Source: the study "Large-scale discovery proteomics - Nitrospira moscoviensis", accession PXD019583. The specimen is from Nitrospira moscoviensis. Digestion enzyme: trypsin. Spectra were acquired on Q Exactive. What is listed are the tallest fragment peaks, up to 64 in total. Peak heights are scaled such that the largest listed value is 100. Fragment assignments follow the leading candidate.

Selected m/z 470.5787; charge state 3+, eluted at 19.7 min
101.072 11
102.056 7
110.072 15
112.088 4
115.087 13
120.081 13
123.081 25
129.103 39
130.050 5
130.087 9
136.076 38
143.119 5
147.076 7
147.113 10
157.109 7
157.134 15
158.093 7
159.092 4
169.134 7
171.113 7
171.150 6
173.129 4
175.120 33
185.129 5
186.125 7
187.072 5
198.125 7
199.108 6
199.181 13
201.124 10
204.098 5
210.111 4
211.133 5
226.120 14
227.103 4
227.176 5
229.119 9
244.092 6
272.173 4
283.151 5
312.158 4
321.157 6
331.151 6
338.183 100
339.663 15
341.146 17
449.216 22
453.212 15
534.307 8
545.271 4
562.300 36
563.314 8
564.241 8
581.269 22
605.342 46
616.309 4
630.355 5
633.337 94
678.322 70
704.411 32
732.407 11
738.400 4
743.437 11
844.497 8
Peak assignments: [(101.072, "imm. Q"), (102.056, "imm. E"), (112.088, "imm. R-NH3"), (136.076, "imm. Y"), (143.119, "AV-CO internal"), (157.109, "y1-H2O"), (157.134, "LA-CO internal"), (158.093, "y1-NH3"), (171.113, "AV internal"), (175.120, "y1"), (185.129, "LA internal"), (198.125, "PQ-CO internal"), (226.120, "PQ internal"), (244.092, "QD internal"), (321.157, "y2-NH3"), (331.151, "y5-NH3^2+"), (338.183, "y2"), (339.663, "y5^2+"), (341.146, "PQD internal"), (449.216, "b3"), (453.212, "y3"), (534.307, "a4"), (545.271, "b4-NH3"), (562.300, "b4"), (564.241, "y4-NH3"), (581.269, "y4"), (605.342, "a5"), (616.309, "b5-NH3"), (633.337, "b5"), (678.322, "y5"), (704.411, "a6"), (732.407, "b6")]
Match: RYELAVPQDYR, 0.99
Mods: none
Theoretical neutral mass: 1408.7099 Da
Precursor error: +3.1 ppm
Share of listed intensity explained: 71%
Backbone bonds with an ion: 8 of 10
Protein match: Beta-lactamase (NITMOv2_1479, A0A0K2GAC8)
Residues: 59-69
Measured neutral mass: 1408.714 Da
Residues whose order the peaks leave open: R1-E3